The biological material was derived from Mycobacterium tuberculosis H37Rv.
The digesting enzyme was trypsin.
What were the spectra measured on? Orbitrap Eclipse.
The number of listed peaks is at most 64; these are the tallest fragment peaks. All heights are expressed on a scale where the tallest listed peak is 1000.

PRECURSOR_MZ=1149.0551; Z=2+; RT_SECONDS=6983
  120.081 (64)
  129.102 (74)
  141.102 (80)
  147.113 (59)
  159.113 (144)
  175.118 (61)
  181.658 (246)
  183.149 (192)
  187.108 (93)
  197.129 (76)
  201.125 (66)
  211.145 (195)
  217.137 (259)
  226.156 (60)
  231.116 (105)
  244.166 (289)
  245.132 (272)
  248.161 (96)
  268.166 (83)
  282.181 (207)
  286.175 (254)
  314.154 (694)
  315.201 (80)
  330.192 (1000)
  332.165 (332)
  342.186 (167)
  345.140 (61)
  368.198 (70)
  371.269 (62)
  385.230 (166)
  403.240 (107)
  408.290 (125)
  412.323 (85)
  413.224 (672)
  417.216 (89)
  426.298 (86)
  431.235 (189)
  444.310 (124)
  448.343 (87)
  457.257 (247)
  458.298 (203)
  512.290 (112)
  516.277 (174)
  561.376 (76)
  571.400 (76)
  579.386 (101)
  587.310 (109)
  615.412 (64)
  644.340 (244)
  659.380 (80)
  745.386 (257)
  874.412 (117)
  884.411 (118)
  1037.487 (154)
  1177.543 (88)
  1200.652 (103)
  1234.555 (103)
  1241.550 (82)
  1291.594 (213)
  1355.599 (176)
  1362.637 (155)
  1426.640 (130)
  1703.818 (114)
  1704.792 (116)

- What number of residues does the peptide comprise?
  It contains 24 residues.

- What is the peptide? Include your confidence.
  MLSVVPLMAGGGM(+15.99)YETGAGGSAPK
Certainty: confident, 99%

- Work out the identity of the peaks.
  b3-H2O = 314.154 | b4-H2O = 413.224 | b3 = 332.165 | y2 = 244.166 | b2 = 245.132 | a2 = 217.137 | y9 = 745.386 | internal SVV = 286.175 | y8 = 644.340 | y15-CH4SO = 1291.594 | internal PL = 211.145 | internal PL-CO = 183.149 | b4 = 431.235 | y15 = 1355.599 | y6 = 516.277 | internal PLM = 342.186 | y16-CH4SO = 1362.637 | y11 = 1037.487 | internal SV-CO = 159.113 | y16 = 1426.640 | y19++ = 884.411 | y10 = 874.412 | y19-CH4SO = 1703.818 | b5-H2O = 512.290 | y7 = 587.310 | a4 = 403.240 | internal SV = 187.108 | y13-CH4SO = 1177.543 | internal SVV-H2O = 268.166 | y13 = 1241.550 | y3 = 315.201 | internal VP = 197.129 | y1-H2O = 129.102 | internal LS = 201.125 | y2-H2O = 226.156 | y1 = 147.113